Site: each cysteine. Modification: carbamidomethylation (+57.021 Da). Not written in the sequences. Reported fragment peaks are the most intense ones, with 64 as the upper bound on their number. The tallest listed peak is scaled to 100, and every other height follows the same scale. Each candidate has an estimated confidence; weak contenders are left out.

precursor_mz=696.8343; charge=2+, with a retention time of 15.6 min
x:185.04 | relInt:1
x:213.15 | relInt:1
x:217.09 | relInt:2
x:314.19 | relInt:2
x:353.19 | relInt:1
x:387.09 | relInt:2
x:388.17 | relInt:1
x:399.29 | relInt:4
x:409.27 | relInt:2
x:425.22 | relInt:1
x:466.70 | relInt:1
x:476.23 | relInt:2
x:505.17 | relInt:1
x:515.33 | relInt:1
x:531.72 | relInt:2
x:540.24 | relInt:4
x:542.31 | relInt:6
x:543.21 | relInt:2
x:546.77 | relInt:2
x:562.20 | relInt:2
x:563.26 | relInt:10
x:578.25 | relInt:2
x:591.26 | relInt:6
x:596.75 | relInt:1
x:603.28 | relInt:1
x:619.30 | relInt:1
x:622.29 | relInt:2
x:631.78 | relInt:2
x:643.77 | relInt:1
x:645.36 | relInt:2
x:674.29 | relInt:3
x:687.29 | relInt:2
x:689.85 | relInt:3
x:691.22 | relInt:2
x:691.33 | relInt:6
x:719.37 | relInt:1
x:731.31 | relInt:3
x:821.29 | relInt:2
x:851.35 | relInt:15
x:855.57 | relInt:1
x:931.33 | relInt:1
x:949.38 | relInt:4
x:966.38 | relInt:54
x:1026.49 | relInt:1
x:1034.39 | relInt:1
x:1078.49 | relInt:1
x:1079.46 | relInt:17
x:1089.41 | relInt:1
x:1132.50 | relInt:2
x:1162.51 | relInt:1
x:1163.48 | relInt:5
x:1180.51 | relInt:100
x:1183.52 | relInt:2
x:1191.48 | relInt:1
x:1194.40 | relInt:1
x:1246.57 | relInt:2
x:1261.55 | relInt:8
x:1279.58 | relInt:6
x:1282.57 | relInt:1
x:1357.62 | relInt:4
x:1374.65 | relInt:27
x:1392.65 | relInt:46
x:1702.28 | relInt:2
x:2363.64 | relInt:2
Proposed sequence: IVTLDCQSEAEK, high, 99%
Chemical formula: C57H97N15O23S; Mass error: -4.4 ppm; Share of listed intensity explained: 73%; Backbone bonds with an ion: 9 of 11; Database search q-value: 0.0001; Protein: C2 domain-containing protein (PDIGIT_LOCUS14959, A0A9W4UUL3); Position in protein: 488-499; Protein's organism: Periconia digitata; Residues the ladder does not order: E9-E11
Ions assigned: 213.15 (b2); 409.27 (b4-H2O); 476.23 (y4); 505.17 (CQSE internal); 531.72 (y9-NH3++); 540.24 (y9++); 542.31 (b5); 563.26 (y5); 631.78 (y11-NH3++); 674.29 (y6-NH3); 691.33 (y6); 851.35 (y7); 966.38 (y8); 1079.46 (y9); 1162.51 (y10-H2O); 1163.48 (y10-NH3); 1180.51 (y10); 1246.57 (b11); 1261.55 (y11-H2O); 1279.58 (y11); 1392.65 (precursor)

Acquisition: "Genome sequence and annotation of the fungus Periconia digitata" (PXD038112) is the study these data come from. organism=Periconia digitata. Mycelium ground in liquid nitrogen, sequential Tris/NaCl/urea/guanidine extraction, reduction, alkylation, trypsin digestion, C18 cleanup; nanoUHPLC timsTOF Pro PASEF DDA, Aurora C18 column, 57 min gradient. Conditions of this sample: strain: Y3 (CNCM I-4278); material: mycelium. Digestion enzyme: trypsin. Tandem mass spectra were obtained on timsTOF Pro.